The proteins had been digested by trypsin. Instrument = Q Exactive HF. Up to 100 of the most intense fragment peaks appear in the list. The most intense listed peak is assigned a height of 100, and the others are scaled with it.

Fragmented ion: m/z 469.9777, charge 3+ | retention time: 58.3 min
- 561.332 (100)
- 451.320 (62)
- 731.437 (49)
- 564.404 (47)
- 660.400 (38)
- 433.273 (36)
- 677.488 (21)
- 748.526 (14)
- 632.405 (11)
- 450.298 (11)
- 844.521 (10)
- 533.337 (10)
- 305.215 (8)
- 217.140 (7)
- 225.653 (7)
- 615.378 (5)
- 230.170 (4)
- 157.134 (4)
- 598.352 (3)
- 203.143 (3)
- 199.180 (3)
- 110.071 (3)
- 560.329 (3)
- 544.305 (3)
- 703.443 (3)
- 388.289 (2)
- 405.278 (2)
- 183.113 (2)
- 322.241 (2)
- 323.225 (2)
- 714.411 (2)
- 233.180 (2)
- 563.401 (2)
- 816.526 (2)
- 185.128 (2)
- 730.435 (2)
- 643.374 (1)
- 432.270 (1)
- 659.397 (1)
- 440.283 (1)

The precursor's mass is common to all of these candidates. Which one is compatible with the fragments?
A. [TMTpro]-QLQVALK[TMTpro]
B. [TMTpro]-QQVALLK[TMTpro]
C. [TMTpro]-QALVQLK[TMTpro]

Choose B, [TMTpro]-QQVALLK[TMTpro]. Totals of matched b and y ions: 4 for A, 9 for B and 4 for C.

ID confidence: very strong
Peaks accounted for:
* 157.134 = internal-AL-CO
* 185.128 = internal-AL
* 305.215 = intact tag
* 405.278 = a1
* 433.273 = b1
* 451.320 = y1
* 533.337 = a2
* 544.305 = b2-NH3
* 561.332 = b2
* 564.404 = y2
* 632.405 = a3
* 643.374 = b3-NH3
* 660.400 = b3
* 677.488 = y3
* 703.443 = a4
* 714.411 = b4-NH3
* 731.437 = b4
* 748.526 = y4
* 816.526 = a5
* 844.521 = b5